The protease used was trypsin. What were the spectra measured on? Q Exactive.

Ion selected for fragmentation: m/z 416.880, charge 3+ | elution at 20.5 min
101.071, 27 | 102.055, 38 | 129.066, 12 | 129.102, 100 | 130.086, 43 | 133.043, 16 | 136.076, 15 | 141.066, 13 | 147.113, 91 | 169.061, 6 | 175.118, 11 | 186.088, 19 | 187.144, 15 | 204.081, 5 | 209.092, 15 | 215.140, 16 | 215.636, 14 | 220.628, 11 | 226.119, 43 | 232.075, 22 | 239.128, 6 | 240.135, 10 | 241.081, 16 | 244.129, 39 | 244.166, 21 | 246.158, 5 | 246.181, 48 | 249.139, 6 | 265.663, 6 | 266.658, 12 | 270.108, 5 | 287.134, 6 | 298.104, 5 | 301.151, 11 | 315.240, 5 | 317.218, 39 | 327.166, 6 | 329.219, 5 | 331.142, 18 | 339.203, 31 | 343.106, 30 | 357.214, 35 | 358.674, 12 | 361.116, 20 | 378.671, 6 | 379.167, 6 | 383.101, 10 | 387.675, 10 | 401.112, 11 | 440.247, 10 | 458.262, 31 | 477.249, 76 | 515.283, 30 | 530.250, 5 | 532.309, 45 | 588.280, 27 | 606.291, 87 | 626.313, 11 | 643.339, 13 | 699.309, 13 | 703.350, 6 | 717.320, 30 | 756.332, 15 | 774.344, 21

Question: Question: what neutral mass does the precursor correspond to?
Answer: It comes to 1247.618 Da, via (m/z − 1.00728) × 3.

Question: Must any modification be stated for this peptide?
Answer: Yes. What should be reported: carbamidomethylation on C8.

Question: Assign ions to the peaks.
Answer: y(1) +K 147.113, y(2) +V 246.181, y(3) +A 317.218, y(4) +C(cam) 477.249, y(4) 2+ 239.128, y(5) +E 606.291, b(2) +DK 244.129, b(3) +I 357.214, b(4) +T 458.262, b(5) +G 515.283, b(6) +Q 643.339, y(1)-H2O 129.102, y(1)-NH3 130.086, y(5)-H2O 588.280, y(6)-NH3 717.320, y(6)-H2O 2+ 358.674, y(7)-NH3 774.344, y(7)-NH3 2+ 387.675, b(2)-H2O 226.119, b(3)-H2O 339.203, b(4)-H2O 440.247, b(4)-H2O 2+ 220.628, b(5)-H2O 2+ 249.139, b(6)-NH3 626.313, a(3) 329.219, int(GQ) 186.088, int(IT-CO) 187.144, int(C(cam)A-CO) 204.081, int(IT) 215.140, int(C(cam)A) 232.075, int(TGQ) 287.134, int(C(cam)AV) 331.142, int(EC(cam)A-H2O) 343.106, int(EC(cam)A) 361.116, imm. Q 101.071, imm. E 102.055, imm. C(cam) 133.043

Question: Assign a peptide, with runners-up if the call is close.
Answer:
#1 DKITGQEC(cam)AVK - 0.99

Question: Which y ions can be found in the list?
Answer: y1, y2, y3, y4 and y5.

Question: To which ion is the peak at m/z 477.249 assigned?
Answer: Identity of m/z 477.249: y(4) - the last 4 residues (CAVK), charge 1+.

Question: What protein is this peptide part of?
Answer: non-specific serine/threonine protein kinase (TGVEG_301440, A0A125YH31), residues 70 to 80; number of other genes with the same peptide: 1.